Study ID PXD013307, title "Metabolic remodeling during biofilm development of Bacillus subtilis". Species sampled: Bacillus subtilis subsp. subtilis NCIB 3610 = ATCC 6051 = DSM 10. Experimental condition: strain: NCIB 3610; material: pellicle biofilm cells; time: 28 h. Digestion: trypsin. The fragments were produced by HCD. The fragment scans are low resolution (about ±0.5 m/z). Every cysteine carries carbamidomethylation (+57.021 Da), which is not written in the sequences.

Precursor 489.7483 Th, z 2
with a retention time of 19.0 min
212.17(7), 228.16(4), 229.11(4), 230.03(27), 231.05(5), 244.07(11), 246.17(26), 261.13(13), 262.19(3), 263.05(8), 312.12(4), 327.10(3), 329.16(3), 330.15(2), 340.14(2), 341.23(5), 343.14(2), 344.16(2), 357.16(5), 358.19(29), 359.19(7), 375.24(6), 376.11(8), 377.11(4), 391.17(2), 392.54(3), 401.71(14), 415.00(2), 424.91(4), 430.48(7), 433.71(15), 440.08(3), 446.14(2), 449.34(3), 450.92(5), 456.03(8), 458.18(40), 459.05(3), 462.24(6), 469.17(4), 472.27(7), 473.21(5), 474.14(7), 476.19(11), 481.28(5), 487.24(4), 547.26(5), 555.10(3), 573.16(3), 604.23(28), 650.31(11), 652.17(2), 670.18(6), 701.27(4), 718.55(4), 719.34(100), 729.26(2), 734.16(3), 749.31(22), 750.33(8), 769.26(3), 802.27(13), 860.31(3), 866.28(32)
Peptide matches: {"TQVYEPNK": 0.99}
Modified residues: none
Elemental formula: C43H67N11O15
Calculated monoisotopic mass: 977.4818 Da
Precursor error: +0.2 ppm
Explained intensity: 31%
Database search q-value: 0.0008
Source protein: ABC transporter permease YtrF (ytrF, O35005)
Measured neutral mass: 977.482 Da
Residues whose order the peaks leave open: T1-Q2, N7-K8
Annotated peaks: 261.13: y2, 358.19: y3, 487.24: y4, 650.31: y5, 749.31: y6, 230.03: b2, 329.16: b3, 340.14: y3-18, 469.17: y4-18, 212.17: b2-18, 312.12: b3-17, 474.14: b4-18, 604.23: b5-17, 701.27: b6-17, 244.07: y2-17 or y4^2, 359.19: y3 M+1, 750.33: y6 M+1